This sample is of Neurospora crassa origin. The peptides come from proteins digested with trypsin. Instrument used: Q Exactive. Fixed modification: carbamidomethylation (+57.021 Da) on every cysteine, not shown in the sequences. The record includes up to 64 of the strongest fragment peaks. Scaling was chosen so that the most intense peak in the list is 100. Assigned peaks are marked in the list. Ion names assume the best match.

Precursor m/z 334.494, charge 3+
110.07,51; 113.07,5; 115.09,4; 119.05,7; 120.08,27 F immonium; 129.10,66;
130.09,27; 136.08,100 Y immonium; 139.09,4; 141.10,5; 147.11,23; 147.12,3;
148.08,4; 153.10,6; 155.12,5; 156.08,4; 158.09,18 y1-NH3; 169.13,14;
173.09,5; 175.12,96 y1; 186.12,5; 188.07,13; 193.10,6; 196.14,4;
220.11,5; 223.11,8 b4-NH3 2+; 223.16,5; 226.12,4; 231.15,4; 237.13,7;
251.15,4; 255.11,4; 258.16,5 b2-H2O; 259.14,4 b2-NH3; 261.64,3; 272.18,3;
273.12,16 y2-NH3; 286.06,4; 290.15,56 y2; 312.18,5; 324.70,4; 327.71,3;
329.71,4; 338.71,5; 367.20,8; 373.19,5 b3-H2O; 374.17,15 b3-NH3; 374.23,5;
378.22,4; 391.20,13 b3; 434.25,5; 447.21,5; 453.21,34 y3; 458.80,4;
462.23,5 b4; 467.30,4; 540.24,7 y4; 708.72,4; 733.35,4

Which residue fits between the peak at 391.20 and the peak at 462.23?
Between the peaks lies a gap of 71.03, matching alanine (A), for which the residue mass is 71.04.

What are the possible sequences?
KFDASYDR (confidence 0.99)

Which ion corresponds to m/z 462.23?
m/z 462.23: b4, the first 4 residues (KFDA), charge 1+.